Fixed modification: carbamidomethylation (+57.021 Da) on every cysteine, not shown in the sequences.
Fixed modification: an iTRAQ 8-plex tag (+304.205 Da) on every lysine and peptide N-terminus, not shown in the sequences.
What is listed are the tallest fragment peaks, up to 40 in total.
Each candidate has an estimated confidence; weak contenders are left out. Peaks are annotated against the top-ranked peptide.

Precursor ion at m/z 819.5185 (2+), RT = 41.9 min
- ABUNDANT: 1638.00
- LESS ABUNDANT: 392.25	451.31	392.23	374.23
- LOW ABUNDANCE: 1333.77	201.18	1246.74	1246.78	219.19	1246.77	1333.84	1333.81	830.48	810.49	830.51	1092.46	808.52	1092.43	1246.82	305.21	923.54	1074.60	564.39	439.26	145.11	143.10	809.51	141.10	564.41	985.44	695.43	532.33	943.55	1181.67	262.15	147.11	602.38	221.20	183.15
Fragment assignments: 451.31: y1, 564.41: y2, 808.52: y4, 923.54: y5, 1246.78: y8, 392.25: b1, 602.38: b3, 830.51: b5, 1074.60: b7, 1638.00: prec, 305.21: intact tag
Possible identities:
- SPLLDLMIK (high)
Modifications: only the fixed ones | Chemical formula: C61[13C]14H132N16[15N]2O19S | Calculated mass: 1637.0047 Da | Mass error: +10.8 ppm | Matched intensity: 53% | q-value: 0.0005

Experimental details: Organism: Arachis hypogaea. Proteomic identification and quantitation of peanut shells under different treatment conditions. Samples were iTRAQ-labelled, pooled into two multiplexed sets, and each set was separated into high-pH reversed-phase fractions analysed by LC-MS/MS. Sample conditions: run type: fraction series; material: shell; extract: high-pH reversed-phase peptide fraction; itraq channels: mixed treatment conditions. The digesting enzyme was trypsin. The experiment used TripleTOF 5600 as its mass spectrometer.